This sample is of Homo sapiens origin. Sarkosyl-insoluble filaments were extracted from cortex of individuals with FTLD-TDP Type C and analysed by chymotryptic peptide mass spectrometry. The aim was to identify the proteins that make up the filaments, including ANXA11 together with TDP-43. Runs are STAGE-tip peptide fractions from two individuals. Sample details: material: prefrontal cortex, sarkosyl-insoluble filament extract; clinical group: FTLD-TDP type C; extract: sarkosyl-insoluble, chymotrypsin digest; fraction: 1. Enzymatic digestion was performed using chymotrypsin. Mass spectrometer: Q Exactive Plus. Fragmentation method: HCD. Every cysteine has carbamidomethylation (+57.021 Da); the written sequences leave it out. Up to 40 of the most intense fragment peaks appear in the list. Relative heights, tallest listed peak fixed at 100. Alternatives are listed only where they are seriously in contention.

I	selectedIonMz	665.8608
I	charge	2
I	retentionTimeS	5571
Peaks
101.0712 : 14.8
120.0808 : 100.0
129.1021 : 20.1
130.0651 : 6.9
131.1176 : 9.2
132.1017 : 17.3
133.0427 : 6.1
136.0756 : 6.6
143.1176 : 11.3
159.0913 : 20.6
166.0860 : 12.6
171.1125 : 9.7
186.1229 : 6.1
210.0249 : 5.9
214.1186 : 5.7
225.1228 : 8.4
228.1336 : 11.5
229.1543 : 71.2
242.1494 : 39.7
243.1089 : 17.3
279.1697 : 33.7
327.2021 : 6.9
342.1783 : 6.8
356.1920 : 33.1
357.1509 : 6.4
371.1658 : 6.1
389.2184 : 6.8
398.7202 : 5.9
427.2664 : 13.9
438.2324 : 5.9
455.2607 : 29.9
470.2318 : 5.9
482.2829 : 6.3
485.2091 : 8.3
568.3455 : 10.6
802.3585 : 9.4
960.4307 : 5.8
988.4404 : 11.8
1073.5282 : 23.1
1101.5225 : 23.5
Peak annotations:
132.1017 → y1
279.1697 → y2
242.1494 → b2
356.1920 → b3
455.2607 → b4
568.3455 → b5
389.2184 → y3-H2O
225.1228 → b2-NH3
438.2324 → b4-NH3
427.2664 → a4
186.1229 → internal NV-CO
214.1186 → internal NV
228.1336 → internal LN
243.1089 → internal QN
327.2021 → internal NVL
342.1783 → internal QNV
357.1509 → internal NNQ
371.1658 → internal NQQ
470.2318 → internal LNNQ
485.2091 → internal NNQQ
101.0712 → imm. Q
120.0808 → imm. F
ID: LQNVLNNQQFL 0.99
PTMs: none | Chemical formula: C59H95N17O18 | Precursor mass error: +2.2 ppm | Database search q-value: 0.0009 | Organism: Homo sapiens | Precursor neutral mass: 1329.707 Da | Residues whose order the peaks leave open: L1-Q2, N6-Q9